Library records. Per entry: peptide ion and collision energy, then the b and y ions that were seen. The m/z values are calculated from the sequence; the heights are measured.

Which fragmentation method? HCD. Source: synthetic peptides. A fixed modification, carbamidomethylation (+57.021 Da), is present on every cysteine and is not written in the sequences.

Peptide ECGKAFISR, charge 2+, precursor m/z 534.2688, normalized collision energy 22
175.119 260 y_1
262.151 200 y_2
290.081 450 b_2
347.102 80 b_3
375.235 230 y_3
389.732 190 y_7++
403.697 90 b_7++
469.747 939 y_8++
475.197 100 b_4
522.303 549 y_4
546.234 140 b_5
593.341 949 y_5
693.302 110 b_6
721.436 140 y_6
778.457 999 y_7
806.387 110 b_7

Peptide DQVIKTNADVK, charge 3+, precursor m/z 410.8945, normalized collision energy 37
147.113 708 y_1
244.093 531 b_2
246.181 999 y_2
343.161 52 b_3
343.198 10 b_6++
361.208 135 y_3
388.219 135 y_7++
432.245 146 y_4
444.761 42 y_8++
546.288 156 y_5
647.336 531 y_6
775.431 302 y_7
888.515 31 y_8

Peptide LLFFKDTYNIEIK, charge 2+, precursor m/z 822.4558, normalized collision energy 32
147.113 400 y_1
227.175 999 b_2
260.197 559 y_2
374.244 420 b_3
389.239 170 y_3
502.324 80 y_4
521.312 60 b_4
562.303 190 y_9++
571.798 60 b_9++
616.366 130 y_5
635.838 180 y_10++
649.407 30 b_5
709.372 460 y_11++
764.434 100 b_6
765.914 180 y_12++
779.430 150 y_6
880.477 290 y_7
995.504 729 y_8
1028.545 80 b_8
1123.599 519 y_9
1142.588 260 b_9
1255.672 80 b_10
1270.668 360 y_10
1384.715 100 b_11
1417.736 280 y_11

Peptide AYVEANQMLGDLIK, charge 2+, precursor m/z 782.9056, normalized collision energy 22
147.113 300 y_1
235.108 739 b_2
260.197 180 y_2
334.176 490 b_3
373.281 150 y_3
463.219 370 b_4
488.308 120 y_4
534.256 270 b_5
545.329 669 y_5
551.800 20 y_10++
616.321 100 y_11++
648.299 90 b_6
658.413 350 y_6
665.855 999 y_12++
747.387 90 y_13++
776.357 160 b_7
789.454 410 y_7
907.398 130 b_8
917.512 240 y_8
1020.482 170 b_9
1031.555 709 y_9
1077.503 50 b_10
1102.593 739 y_10
1192.530 60 b_11
1231.635 849 y_11
1305.614 60 b_12
1330.703 250 y_12
1418.698 130 b_13

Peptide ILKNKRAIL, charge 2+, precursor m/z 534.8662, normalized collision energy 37
132.102 40 y_1
227.175 80 b_2
245.186 30 y_2
412.777 90 b_7++
421.782 380 y_7++
469.313 80 b_4
472.324 100 y_4
478.324 360 y_8++
600.419 220 y_5
714.462 879 y_6
824.547 50 b_7
842.557 999 y_7
937.631 30 b_8
955.641 240 y_8

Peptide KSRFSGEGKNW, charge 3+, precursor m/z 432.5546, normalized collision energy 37
205.097 363 y_1
319.140 200 y_2
372.235 55 b_3
425.214 109 b_8++
489.262 127 b_9++
504.257 73 y_4
546.283 55 b_10++
584.281 91 y_10++
606.336 36 b_5
663.357 91 b_6
792.400 182 b_7
849.421 999 b_8
977.516 55 b_9

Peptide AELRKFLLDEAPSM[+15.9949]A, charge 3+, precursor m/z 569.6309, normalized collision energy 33
201.087 343 b_2
237.090 270 y_2
314.171 31 b_3
324.122 52 y_3
373.221 62 b_6++
421.175 94 y_4
429.763 156 b_7++
470.272 83 b_4
486.305 146 b_8++
543.819 343 b_9++
598.367 83 b_5
608.340 281 b_10++
643.859 999 b_11++
692.385 114 b_12++
735.901 239 b_13++
745.436 94 b_6
858.520 114 b_7
971.604 62 b_8
1086.631 94 b_9
1215.673 42 b_10
1286.710 135 b_11

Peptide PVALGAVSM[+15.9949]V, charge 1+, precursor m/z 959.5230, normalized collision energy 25
197.128 30 b_2
265.122 70 y_2
268.166 180 b_3
352.154 200 y_3
381.250 160 b_4
438.271 120 b_5
451.222 70 y_4
509.308 859 b_6
522.259 70 y_5
579.281 220 y_6
608.377 999 b_7
692.365 230 y_7
695.409 280 b_8
763.402 190 y_8
842.444 190 b_9
862.470 10 y_9

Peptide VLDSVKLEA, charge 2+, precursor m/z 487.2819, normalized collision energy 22
213.160 430 b_2
219.098 30 y_2
328.187 70 b_3
415.219 20 b_4
437.748 60 y_8++
442.758 60 b_8++
460.277 50 y_4
514.287 10 b_5
559.345 50 y_5
646.377 120 y_6
755.466 40 b_7
761.404 999 y_7
874.488 130 y_8
884.509 50 b_8

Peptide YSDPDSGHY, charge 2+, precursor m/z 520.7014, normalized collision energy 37
182.081 110 y_1
251.103 170 b_2
319.140 529 y_2
338.140 210 y_6++
366.130 40 b_3
376.162 190 y_3
395.654 20 y_7++
463.194 420 y_4
578.221 240 y_5
675.273 999 y_6
790.300 140 y_7
859.322 40 b_8
877.332 160 y_8

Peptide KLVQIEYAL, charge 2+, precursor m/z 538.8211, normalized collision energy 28
132.102 889 y_1
203.139 559 y_2
242.186 20 b_2
291.702 20 b_5++
341.255 90 b_3
356.224 150 b_6++
366.202 90 y_3
437.755 50 b_7++
469.313 90 b_4
473.274 30 b_8++
495.245 40 y_4
582.397 250 b_5
608.329 10 y_5
711.440 899 b_6
736.388 20 y_6
874.503 999 b_7
945.540 869 b_8

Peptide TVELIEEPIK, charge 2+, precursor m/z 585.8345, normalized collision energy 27
147.113 40 y_1
201.123 579 b_2
330.166 270 b_3
357.250 200 y_3
364.713 50 y_6++
443.250 110 b_4
485.776 10 y_8++
486.292 130 y_4
535.311 10 y_9++
556.334 20 b_5
615.335 280 y_5
728.419 360 y_6
841.503 330 y_7
970.546 999 y_8
1069.614 10 y_9